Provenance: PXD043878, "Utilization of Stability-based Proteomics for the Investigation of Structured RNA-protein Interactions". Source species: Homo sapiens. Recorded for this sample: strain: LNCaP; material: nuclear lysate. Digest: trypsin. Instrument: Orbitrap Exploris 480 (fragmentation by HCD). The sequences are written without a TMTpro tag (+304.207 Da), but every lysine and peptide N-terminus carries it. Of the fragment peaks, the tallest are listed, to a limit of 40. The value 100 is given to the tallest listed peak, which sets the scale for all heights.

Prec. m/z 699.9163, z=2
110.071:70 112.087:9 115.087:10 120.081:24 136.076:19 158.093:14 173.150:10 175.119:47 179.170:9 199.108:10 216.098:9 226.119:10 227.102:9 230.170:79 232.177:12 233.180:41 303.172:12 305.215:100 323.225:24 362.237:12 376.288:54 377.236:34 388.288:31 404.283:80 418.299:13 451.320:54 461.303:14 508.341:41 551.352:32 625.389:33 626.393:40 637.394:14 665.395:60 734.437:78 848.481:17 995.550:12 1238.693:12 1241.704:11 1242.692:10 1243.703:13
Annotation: F immonium = 120.081 | cleaved tag = 305.215 | a1 = 376.288 | b1 = 404.283 | y1 = 451.320 | y2 = 508.341 | b2 = 551.352 | b3 = 665.395 | y4 = 734.437 | y5 = 848.481 | y6 = 995.550
Possible identities:
1. VFNPEGK (confidence 0.99)
Mods: only the fixed ones; Explained intensity: 47%; Bonds covered: 5 of 6; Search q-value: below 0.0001; Source protein: General transcription factor 3C polypeptide 4 (GTF3C4, Q9UKN8); Location: 150-156; Observed mass: 1397.818 Da